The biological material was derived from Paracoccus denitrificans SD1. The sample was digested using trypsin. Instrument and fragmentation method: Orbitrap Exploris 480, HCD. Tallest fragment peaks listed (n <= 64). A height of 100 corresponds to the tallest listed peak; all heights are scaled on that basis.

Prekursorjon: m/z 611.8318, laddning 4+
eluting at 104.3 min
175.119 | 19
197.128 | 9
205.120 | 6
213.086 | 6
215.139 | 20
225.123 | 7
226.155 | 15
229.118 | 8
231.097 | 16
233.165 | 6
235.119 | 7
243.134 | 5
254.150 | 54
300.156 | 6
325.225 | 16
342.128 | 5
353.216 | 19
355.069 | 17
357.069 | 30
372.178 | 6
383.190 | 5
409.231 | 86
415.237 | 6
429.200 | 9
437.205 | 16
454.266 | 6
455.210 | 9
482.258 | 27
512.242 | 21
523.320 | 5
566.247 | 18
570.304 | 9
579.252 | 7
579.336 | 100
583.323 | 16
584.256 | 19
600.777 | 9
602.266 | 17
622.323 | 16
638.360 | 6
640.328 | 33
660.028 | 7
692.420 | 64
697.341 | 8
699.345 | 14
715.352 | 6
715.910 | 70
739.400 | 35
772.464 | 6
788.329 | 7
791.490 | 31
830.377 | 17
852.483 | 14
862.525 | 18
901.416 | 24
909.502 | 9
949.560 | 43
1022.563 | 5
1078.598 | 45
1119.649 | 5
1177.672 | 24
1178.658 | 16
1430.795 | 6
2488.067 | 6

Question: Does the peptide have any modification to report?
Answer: No, there is none to report.

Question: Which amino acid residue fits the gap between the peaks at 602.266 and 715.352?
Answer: Difference 113.086, in line with leucine or isoleucine (L/I) (residue mass 113.084).

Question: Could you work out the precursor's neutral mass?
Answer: 2443.298 Da, from (m/z − 1.00728) × 4.

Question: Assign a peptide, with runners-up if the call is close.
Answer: EIETEIDALPGVVESAVIGLPHR
Assignment confidence: 0.99
Also possible: none

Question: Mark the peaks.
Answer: y5 (579.336) | y3 (409.231) | y14++ (715.910) | y6 (692.420) | PGV internal (254.150) | y10 (1078.598) | y9 (949.560) | y7 (791.490) | PGVVE internal (482.258) | y11 (1177.672) | b8 (901.416) | a2 (215.139) | y1 (175.119) | PGVV internal (353.216) | b5-H2O (584.256) | y8 (862.525) | b5 (602.266) | b7 (830.377) | ET internal (231.097) | EIDA internal (429.200) | b4-H2O (455.210) | b6-H2O (697.341) | ID internal (229.118) | PH internal (235.119) | b2-H2O (225.123) | y3++ (205.120) | b6 (715.352) | b3 (372.178) | IDA internal (300.156) | ET-H2O internal (213.086) | b2 (243.134)

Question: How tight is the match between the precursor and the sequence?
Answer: From the calculated m/z, 611.8312, an error of +0.9 ppm follows.